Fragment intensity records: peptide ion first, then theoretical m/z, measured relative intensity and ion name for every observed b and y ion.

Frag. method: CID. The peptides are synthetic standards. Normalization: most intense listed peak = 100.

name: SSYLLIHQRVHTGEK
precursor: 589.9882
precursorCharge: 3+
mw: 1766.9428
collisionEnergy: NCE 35
msms:
  167.092: 1  # y3++
  175.071: 3  # b2
  276.155: 2  # y2
  286.145: 1  # y5++
  333.177: 2  # y3
  338.135: 10  # b3
  413.730: 7  # y7++
  434.225: 8  # y4
  451.219: 8  # b4
  477.759: 18  # y8++
  546.289: 52  # y9++
  549.806: 7  # b9++
  564.303: 18  # b5
  571.283: 21  # y5
  599.341: 3  # b10++
  602.831: 52  # y10++
  659.373: 100  # y11++
  667.870: 6  # b11++
  670.352: 6  # y6
  677.387: 7  # b6
  715.915: 86  # y12++
  718.394: 5  # b12++
  797.447: 93  # y13++
  811.426: 36  # b14++
  814.446: 6  # b7
  826.453: 3  # y7
  840.963: 8  # y14++
  942.504: 2  # b8
  954.512: 3  # y8
  1091.570: 1  # y9
  1098.605: 1  # b9
  1204.655: 1  # y10

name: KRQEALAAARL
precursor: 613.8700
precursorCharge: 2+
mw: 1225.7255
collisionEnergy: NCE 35
msms:
  251.161: 3  # y5++
  285.203: 13  # b2
  288.203: 2  # y2
  307.174: 1  # b5++
  343.221: 1  # y7++
  359.240: 4  # y3
  363.716: 2  # b6++
  399.235: 4  # b7++
  413.262: 9  # b3
  430.277: 7  # y4
  434.754: 8  # b8++
  470.272: 5  # b9++
  471.772: 2  # y9++
  501.314: 35  # y5
  542.305: 31  # b4
  548.323: 100  # b10++
  549.823: 50  # y10++
  613.342: 1  # b5
  614.398: 1  # y6
  685.436: 41  # y7
  726.426: 11  # b6
  797.463: 11  # b7
  814.478: 11  # y8
  868.500: 11  # b8
  939.537: 12  # b9
  942.537: 43  # y9
  1095.638: 1  # b10
  1098.638: 3  # y10

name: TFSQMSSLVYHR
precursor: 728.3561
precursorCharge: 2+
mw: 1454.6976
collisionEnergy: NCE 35
msms:
  249.123: 9  # b2
  312.178: 17  # y2
  336.155: 2  # b3
  387.716: 1  # y6++
  431.233: 1  # y7++
  464.214: 4  # b4
  475.241: 81  # y3
  496.753: 3  # y8++
  560.782: 10  # y9++
  574.310: 44  # y4
  595.254: 32  # b5
  604.298: 100  # y10++
  641.300: 1  # b11++
  677.832: 10  # y11++
  682.286: 7  # b6
  687.394: 25  # y5
  769.319: 2  # b7
  774.426: 39  # y6
  861.458: 92  # y7
  882.403: 6  # b8
  981.471: 11  # b9
  992.498: 60  # y8
  1120.557: 13  # y9
  1144.534: 4  # b10
  1207.589: 28  # y10
  1281.593: 14  # b11

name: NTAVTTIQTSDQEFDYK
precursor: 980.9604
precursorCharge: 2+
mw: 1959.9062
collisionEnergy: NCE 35
msms:
  287.135: 3  # b3
  310.176: 7  # y2
  386.203: 9  # b4
  425.203: 15  # y3
  487.251: 4  # b5
  516.219: 1  # y8++
  566.743: 3  # y9++
  572.271: 15  # y4
  588.299: 5  # b6
  630.773: 1  # y10++
  687.315: 3  # y11++
  701.314: 26  # y5
  701.383: 26  # b7
  737.838: 3  # y12++
  788.362: 3  # y13++
  829.373: 21  # y6
  829.441: 21  # b8
  837.896: 5  # y14++
  873.415: 7  # y15++
  923.939: 6  # y16++
  930.489: 16  # b9
  944.400: 33  # y7
  1017.521: 6  # b10
  1031.432: 48  # y8
  1132.479: 76  # y9
  1132.548: 76  # b11
  1260.538: 100  # y10
  1260.607: 100  # b12
  1373.622: 39  # y11
  1389.649: 18  # b13
  1474.670: 32  # y12
  1536.718: 15  # b14
  1575.717: 55  # y13
  1651.745: 17  # b15
  1674.786: 12  # y14
  1745.823: 2  # y15
  1814.808: 14  # b16

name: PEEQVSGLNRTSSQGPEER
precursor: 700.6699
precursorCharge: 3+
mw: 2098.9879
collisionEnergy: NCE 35
msms:
  227.103: 6  # b2
  265.632: 1  # y4++
  294.143: 1  # y5++
  304.162: 5  # y2
  356.145: 8  # b3
  358.172: 1  # y6++
  401.688: 1  # y7++
  433.204: 1  # y3
  484.204: 10  # b4
  530.257: 2  # y4
  555.781: 6  # b10++
  573.779: 2  # y10++
  583.272: 12  # b5
  587.278: 5  # y5
  606.304: 1  # b11++
  630.800: 8  # y11++
  649.820: 2  # b12++
  670.304: 3  # b6
  687.342: 5  # y12++
  693.336: 1  # b13++
  715.853: 15  # y13++
  727.326: 1  # b7
  757.366: 2  # b14++
  759.369: 99  # y14++
  785.876: 1  # b15++
  802.369: 4  # y7
  808.903: 41  # y15++
  834.403: 1  # b16++
  840.410: 1  # b8
  872.932: 35  # y16++
  889.401: 3  # y8
  898.924: 6  # b17++
  937.454: 100  # y17++
  954.453: 1  # b9
  963.445: 2  # b18++
  990.449: 2  # y9
  1110.554: 1  # b10
  1211.601: 1  # b11
  1298.634: 1  # b12
  1385.666: 1  # b13
  1513.724: 1  # b14
  1570.746: 1  # b15

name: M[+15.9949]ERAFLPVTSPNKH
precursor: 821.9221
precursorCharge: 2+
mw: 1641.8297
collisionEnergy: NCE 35
msms:
  277.085: 1  # b2
  284.172: 2  # y2
  398.215: 1  # y3
  431.218: 3  # b7++
  433.186: 3  # b3
  440.238: 1  # y8++
  480.752: 5  # b8++
  495.267: 20  # y4
  504.223: 2  # b4
  531.276: 1  # b9++
  570.314: 2  # y10++
  582.299: 15  # y5
  605.833: 1  # y11++
  623.318: 5  # b11++
  651.292: 12  # b5
  680.340: 4  # b12++
  683.347: 24  # y6
  744.387: 57  # b13++
  748.404: 5  # y13++
  764.376: 96  # b6
  782.416: 8  # y7
  861.429: 2  # b7
  879.468: 55  # y8
  960.497: 52  # b8
  992.552: 17  # y9
  1061.545: 31  # b9
  1139.621: 3  # y10
  1148.577: 93  # b10
  1210.658: 4  # y11
  1245.630: 1  # b11
  1359.673: 16  # b12
  1366.759: 1  # y12
  1487.767: 100  # b13

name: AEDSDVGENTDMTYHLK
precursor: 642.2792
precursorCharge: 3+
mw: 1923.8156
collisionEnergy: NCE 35
msms:
  199.132: 2  # y3++
  201.087: 4  # b2
  260.197: 1  # y2
  316.114: 3  # b3
  331.187: 1  # y5++
  397.256: 2  # y3
  403.146: 1  # b4
  454.221: 2  # y7++
  504.745: 2  # y8++
  518.173: 3  # b5
  560.319: 3  # y4
  561.766: 1  # y9++
  617.241: 5  # b6
  626.287: 5  # y10++
  654.798: 13  # y11++
  661.367: 1  # y5
  674.263: 1  # b7
  704.332: 10  # y12++
  761.846: 8  # y13++
  792.407: 1  # y6
  805.362: 16  # y14++
  833.320: 1  # b15++
  862.875: 100  # y15++
  889.862: 2  # b16++
  907.434: 1  # y7
  917.348: 1  # b9
  927.397: 3  # y16++
  1008.482: 1  # y8
  1018.396: 1  # b10
  1122.525: 1  # y9
  1133.423: 1  # b11
  1308.589: 1  # y11

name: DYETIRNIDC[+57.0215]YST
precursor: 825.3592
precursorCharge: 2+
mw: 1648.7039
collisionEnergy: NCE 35
msms:
  279.098: 2  # b2
  370.161: 3  # y3
  408.140: 2  # b3
  503.254: 1  # b8++
  509.188: 3  # b4
  530.192: 7  # y4
  560.767: 1  # b9++
  571.269: 1  # y9++
  621.793: 1  # y10++
  622.272: 3  # b5
  640.782: 13  # b10++
  645.218: 11  # y5
  686.314: 3  # y11++
  722.314: 51  # b11++
  758.303: 3  # y6
  765.830: 100  # b12++
  767.846: 5  # y12++
  778.373: 15  # b6
  872.345: 9  # y7
  892.416: 4  # b7
  1005.500: 41  # b8
  1028.447: 15  # y8
  1120.527: 23  # b9
  1141.531: 3  # y9
  1242.578: 6  # y10
  1280.558: 24  # b10
  1371.621: 1  # y11
  1443.621: 28  # b11
  1530.653: 1  # b12